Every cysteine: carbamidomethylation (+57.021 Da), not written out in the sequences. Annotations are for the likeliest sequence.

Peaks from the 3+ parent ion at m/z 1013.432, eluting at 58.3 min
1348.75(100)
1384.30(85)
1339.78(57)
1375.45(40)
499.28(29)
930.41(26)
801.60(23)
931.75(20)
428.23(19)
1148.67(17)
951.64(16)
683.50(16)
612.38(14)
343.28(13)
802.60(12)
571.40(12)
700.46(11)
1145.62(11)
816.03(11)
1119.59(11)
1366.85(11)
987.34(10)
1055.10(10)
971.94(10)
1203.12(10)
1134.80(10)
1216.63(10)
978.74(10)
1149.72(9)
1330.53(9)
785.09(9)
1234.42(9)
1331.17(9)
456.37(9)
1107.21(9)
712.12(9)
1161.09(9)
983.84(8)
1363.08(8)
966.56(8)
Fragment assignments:
930.41,y8
801.60,y7
1148.67,y10
343.28,y3
802.60,y7 isotope
571.40,y5
700.46,y6
1149.72,y10 isotope
785.09,b14-H2O++
1234.42,b22++
456.37,y4
Candidates, best first: {"TDSTHSSNESEYTFSSEFAETEDIAPR isolated at M+1": 0.55, "TDSTHSSN(+0.98)ESEYTFSSEFAETEDIAPR": 0.30}
Deamidation and a 13C precursor both add about 1 Da.
Precursor neutral mass: 3037.274 Da (M+1 peak)

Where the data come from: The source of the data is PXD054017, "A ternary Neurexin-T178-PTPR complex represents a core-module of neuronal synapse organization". The study covers Mus musculus and Rattus norvegicus. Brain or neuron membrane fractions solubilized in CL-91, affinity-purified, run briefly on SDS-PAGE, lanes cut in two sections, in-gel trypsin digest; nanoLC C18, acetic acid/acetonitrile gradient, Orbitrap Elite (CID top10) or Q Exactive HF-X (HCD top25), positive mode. The sample: material: brain membrane fraction; treatment: affinity purification with anti-RTN4R; method: Orbitrap Elite, CID top10. Digestion protease: trypsin. MS2 resolution: low (0.5 m/z tolerance).